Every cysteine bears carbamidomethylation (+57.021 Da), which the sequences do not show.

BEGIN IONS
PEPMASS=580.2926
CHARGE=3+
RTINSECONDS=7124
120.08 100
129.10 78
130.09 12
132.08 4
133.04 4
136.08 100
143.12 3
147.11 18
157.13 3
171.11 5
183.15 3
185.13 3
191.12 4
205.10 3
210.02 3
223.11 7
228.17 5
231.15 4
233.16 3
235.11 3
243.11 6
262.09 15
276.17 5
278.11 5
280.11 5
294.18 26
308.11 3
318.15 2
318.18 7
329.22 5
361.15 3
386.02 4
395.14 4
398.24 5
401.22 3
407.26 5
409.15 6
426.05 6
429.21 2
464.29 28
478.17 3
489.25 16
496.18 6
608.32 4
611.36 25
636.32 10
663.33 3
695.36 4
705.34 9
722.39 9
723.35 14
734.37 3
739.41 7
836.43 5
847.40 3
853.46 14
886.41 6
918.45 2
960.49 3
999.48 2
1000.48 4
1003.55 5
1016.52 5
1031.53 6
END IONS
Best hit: KVTCFSYNQFGLFK
Confidence: confident, 99%
Mods: only the fixed ones | Monoisotopic mass: 1737.8549 Da | Intensity explained: 87% | Neutral mass: 1737.856 Da
Peaks accounted for: 120.08 (immonium F); 129.10 (y1-H2O+); 130.09 (y1-NH3+); 133.04 (immonium C(cam)); 136.08 (immonium Y); 143.12 (int GL-CO); 147.11 (y1+); 171.11 (int GL); 205.10 (int FG); 228.17 (b2+); 235.11 (int FS); 243.11 (int NQ); 262.09 (int TC); 276.17 (y2-H2O+); 278.11 (int YN); 280.11 (int CF-CO); 294.18 (y2+); 308.11 (int CF); 318.18 (int FGL); 329.22 (b3+); 395.14 (int CFS); 407.26 (y3+); 409.15 (int TCF); 464.29 (y4+); 489.25 (b4+); 496.18 (int TCFS); 608.32 (a5+); 611.36 (y5+); 636.32 (b5+); 695.36 (a6+); 705.34 (b6-H2O+); 722.39 (y6-NH3+); 723.35 (b6+); 739.41 (y6+); 836.43 (y7-NH3+); 853.46 (y7+); 886.41 (b7+); 999.48 (y8-NH3+); 1016.52 (y8+)

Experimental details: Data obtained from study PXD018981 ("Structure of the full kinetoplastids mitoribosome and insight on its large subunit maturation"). The study's record names Leishmania tarentolae and Trypanosoma cruzi cruzi. Peptides were generated by digestion with trypsin. The spectra were recorded on Q Exactive.